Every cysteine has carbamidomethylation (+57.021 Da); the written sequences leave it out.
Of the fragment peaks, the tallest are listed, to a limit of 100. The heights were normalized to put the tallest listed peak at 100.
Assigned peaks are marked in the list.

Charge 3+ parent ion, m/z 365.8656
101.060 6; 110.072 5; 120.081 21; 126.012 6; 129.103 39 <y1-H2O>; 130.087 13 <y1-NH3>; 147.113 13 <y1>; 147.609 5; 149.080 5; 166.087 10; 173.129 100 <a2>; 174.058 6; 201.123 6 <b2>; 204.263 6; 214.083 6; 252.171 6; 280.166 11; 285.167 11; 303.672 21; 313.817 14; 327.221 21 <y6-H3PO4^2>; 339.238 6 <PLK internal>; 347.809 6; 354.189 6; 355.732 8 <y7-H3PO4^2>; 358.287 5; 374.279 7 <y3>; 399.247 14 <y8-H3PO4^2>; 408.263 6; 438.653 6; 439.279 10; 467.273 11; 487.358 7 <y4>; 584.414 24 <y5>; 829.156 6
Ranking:
#1 SLSGS(+79.97)PLKVK: almost certain, 98%
Molecular formula: C45H83N12O17P | Calculated monoisotopic mass: 1094.5737 Da | Observed mass: 1094.575 Da

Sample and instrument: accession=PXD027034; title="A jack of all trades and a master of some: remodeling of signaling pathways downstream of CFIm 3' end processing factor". Species of origin: Homo sapiens. Sample details: material: cultured cells (cell line). Tandem mass spectra were obtained on Q Exactive HF.